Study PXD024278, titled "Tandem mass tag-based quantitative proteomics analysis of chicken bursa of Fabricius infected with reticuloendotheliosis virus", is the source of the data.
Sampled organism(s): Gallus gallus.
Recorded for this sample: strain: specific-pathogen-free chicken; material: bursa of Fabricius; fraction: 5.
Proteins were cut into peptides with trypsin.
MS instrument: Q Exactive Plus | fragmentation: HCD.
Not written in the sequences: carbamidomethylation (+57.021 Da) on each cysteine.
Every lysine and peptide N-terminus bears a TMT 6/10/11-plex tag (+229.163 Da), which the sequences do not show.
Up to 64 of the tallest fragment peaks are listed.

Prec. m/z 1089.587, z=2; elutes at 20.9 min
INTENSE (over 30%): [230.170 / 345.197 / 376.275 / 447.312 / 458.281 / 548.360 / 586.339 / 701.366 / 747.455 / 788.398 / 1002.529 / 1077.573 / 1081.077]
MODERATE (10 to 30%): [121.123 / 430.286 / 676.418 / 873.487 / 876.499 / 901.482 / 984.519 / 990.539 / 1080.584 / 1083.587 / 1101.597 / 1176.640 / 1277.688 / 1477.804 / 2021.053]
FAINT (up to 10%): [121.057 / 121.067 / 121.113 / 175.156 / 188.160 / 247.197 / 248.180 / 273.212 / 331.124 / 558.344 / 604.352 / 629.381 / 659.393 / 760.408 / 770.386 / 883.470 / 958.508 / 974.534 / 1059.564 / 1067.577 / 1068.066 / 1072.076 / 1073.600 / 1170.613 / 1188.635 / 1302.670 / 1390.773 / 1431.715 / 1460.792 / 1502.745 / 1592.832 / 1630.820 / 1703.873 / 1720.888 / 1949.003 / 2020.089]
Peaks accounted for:
230.170: whole tag
331.124: int QDS
345.197: b1
376.275: y1
430.286: a2
447.312: y2
458.281: b2
548.360: y3
558.344: a3
586.339: b3
659.393: y4-NH3
676.418: y4
701.366: b4
747.455: y5
760.408: a5
770.386: b5-H2O
788.398: b5
873.487: a6
876.499: y6
883.470: b6-H2O
901.482: b6
974.534: a7
984.519: b7-H2O
990.539: y7
1002.529: b7
1059.564: y8-H2O
1073.600: a8
1077.573: y8
1080.584: parent-H2O²⁺
1081.077: parent-NH3²⁺
1083.587: b8-H2O
1101.597: b8
1170.613: b9-H2O
1176.640: y9
1188.635: b9
1277.688: y10
1302.670: b10
1390.773: y11
1431.715: b11
1477.804: y12
1502.745: b12
1592.832: y13
1630.820: b13
1703.873: y14-NH3
1720.888: y14
Putative peptide: DIQDSLTVSNEAQTAK
ID confidence: very strong
Mods: only the fixed ones; Backbone bonds with an ion: 15 of 15; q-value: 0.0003; Species: Gallus gallus; Measured neutral mass: 2177.159 Da